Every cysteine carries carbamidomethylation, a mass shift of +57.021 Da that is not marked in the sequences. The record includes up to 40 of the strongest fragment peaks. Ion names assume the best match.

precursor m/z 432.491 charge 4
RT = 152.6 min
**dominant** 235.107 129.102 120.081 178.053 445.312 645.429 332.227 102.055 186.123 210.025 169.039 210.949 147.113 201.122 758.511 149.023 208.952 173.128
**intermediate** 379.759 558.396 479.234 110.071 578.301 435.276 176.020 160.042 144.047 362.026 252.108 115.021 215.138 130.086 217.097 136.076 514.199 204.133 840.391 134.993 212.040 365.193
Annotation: 102.055 [imm. E] | 110.071 [imm. H] | 120.081 [imm. F] | 129.102 [y1-H2O] | 130.086 [y1-NH3] | 147.113 [y1] | 173.128 [internal-LS-CO] | 186.123 [internal-GK] | 201.122 [internal-LS] | 235.107 [a2] | 252.108 [internal-NH] | 332.227 [y3] | 365.193 [internal-NHI] | 379.759 [y7++] | 435.276 [y8-H2O++] | 445.312 [y4] | 479.234 [internal-NHIN] | 514.199 [b4] | 558.396 [y5] | 645.429 [y6] | 758.511 [y7] | 840.391 [b7]
Putative peptide: DFNHINVELSLLGKK
Confidence: 99%
Mods: none
Cleavages seen: 8 of 14
Measured neutral mass: 1725.935 Da
Residues whose order the peaks leave open: D1-H4, I5-V7, G13-K14

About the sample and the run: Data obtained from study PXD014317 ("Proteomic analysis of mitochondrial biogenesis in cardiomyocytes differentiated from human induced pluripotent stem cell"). Species in the dataset: Homo sapiens and Mus musculus. Recorded for this sample: material: iPSC-derived cardiomyocytes; time: day 105 of differentiation; extract: mitochondria-enriched protein extract. The protease here was trypsin. The mass spectrometer used for acquisition was Q Exactive.